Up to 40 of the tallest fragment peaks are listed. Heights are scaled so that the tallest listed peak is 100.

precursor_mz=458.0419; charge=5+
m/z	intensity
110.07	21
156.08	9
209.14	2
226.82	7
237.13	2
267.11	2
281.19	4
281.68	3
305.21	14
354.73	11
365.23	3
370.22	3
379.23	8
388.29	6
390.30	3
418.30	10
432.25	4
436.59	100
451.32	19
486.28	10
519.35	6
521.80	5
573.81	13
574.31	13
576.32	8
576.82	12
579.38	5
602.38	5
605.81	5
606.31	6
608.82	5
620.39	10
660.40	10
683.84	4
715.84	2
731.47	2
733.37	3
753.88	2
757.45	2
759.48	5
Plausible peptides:
1. (tmtpro)-LTTHVDAM(ox)DHEHQK(tmtpro) - firm
Molecular formula: C85[13C]14H158N24[15N]4O31S | Matched intensity: 36% | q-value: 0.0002 | Protein match: Hemerythrin-like domain-containing protein (Bd3532, Q6MHK9) | Organism: Bdellovibrio bacteriovorus | Precursor neutral mass: 2285.173 Da | Residues whose order the peaks leave open: M8-H12
Assigned peaks:
m/z 110.07: immonium H
m/z 281.68: y2-17^2
m/z 305.21: whole tag
m/z 370.22: b4-18^2
m/z 379.23: b4^2
m/z 390.30: a1
m/z 418.30: b1
m/z 451.32: y1
m/z 486.28: b6^2
m/z 519.35: b2
m/z 521.80: b7^2
m/z 579.38: y2
m/z 602.38: b3-18
m/z 620.39: b3
m/z 683.84: y9-64^2
m/z 715.84: y9^2
m/z 757.45: b4

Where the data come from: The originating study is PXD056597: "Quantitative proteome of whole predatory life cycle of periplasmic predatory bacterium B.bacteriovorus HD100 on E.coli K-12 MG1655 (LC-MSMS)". Taxonomy: Bdellovibrio bacteriovorus HD100. Conditions of this sample: strain: HD100 and K-12 MG1655; material: cell pellet; genotype: wild type; medium: Ca/HEPES buffer. The protease here was trypsin. Measured on Orbitrap Fusion Lumos.